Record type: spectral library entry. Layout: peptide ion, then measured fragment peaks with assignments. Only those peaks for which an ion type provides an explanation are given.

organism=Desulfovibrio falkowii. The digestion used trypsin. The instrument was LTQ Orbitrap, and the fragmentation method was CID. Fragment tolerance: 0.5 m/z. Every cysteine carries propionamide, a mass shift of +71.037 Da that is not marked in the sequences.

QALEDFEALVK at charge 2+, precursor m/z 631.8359
```text
622.82 [100%] <prec-H2O(2+)>
950.27 [9%] <y8>
542.03 [9%] <y5-NH3>
951.28 [7%] <y8 isotope>
1063.51 [7%] <y9>
706.47 [5%] <y6>
1064.37 [4%] <y9 isotope>
541.36 [4%] <y5-H2O>
887.31 [4%] <b8-NH3>
430.20 [2%] <y4>
```
Probability: 99%

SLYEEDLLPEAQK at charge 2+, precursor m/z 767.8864
```text
572.33 [100%] <y5>
963.39 [94%] <b8>
913.28 [46%] <y8>
849.99 [39%] <b7>
345.93 [22%] <y3 or b3-H2O>
1042.28 [22%] <y9 or b9-H2O>
798.26 [20%] <y7>
685.41 [20%] <y6>
1189.41 [8%] <b10>
780.22 [8%] <y7-H2O>
```
Probability: 99%

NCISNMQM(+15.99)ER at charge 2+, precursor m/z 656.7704
```text
911.33 [100%] <y7>
647.67 [51%] <prec-H2O(2+)>
603.45 [39%] <b5>
1024.44 [33%] <y8>
451.05 [22%] <y3>
579.25 [19%] <y4>
824.46 [18%] <y6>
599.98 [16%] <y9(2+)>
710.38 [6%] <y5>
716.26 [5%] <b6-H2O>
```
Probability: 90%